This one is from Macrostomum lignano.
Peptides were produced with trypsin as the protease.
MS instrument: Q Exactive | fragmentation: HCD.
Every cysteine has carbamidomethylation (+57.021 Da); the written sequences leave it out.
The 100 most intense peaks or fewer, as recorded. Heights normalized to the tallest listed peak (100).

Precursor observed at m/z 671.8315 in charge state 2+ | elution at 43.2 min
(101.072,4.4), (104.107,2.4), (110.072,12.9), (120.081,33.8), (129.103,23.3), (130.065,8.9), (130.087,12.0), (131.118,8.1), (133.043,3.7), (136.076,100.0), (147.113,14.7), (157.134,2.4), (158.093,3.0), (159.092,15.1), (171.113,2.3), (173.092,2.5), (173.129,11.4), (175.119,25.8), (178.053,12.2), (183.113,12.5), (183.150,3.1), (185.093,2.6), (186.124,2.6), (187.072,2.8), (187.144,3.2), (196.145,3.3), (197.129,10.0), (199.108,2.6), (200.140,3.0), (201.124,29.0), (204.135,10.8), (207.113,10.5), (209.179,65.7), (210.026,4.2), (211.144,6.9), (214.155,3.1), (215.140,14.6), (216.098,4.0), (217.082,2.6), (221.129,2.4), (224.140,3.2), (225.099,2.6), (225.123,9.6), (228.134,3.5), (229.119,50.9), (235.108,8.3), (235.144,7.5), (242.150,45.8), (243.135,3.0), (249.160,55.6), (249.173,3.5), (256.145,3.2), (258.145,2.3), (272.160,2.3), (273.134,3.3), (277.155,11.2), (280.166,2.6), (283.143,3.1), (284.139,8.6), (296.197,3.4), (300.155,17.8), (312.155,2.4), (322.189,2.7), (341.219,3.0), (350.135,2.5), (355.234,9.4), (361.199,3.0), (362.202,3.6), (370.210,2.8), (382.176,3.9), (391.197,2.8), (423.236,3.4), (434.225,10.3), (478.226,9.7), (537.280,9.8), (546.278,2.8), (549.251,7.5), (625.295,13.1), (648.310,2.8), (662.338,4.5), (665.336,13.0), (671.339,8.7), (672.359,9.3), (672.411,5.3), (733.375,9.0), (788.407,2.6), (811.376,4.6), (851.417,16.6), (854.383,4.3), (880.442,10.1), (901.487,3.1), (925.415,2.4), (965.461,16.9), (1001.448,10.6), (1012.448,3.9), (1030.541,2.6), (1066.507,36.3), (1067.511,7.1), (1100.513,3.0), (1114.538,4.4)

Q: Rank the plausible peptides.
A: YITNWQNTFR, probability 99%

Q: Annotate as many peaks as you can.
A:
| m/z | ion |
|---|---|
| 175.12 | y(1) |
| 322.19 | y(2) |
| 423.24 | y(3) |
| 537.28 | y(4) |
| 665.34 | y(5) |
| 851.42 | y(6) |
| 965.46 | y(7) |
| 1066.51 | y(8) |
| 277.16 | b(2) |
| 158.09 | y(1)-NH3 |
| 648.31 | y(5)-NH3 |
| 249.16 | a(2) |
| 101.07 | imm Q |
| 120.08 | imm F |
| 136.08 | imm Y |
| 159.09 | imm W |
| 1067.51 | y(8)+i |

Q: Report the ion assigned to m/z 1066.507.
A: The identity of the m/z 1066.507 peak is y(8): the last 8 residues (TNWQNTFR), charge 1+.

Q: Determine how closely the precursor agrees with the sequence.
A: Theoretical m/z 671.8306; mass error +1.4 ppm.

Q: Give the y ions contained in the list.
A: y1, y2, y3, y4, y5, y6, y7 and y8.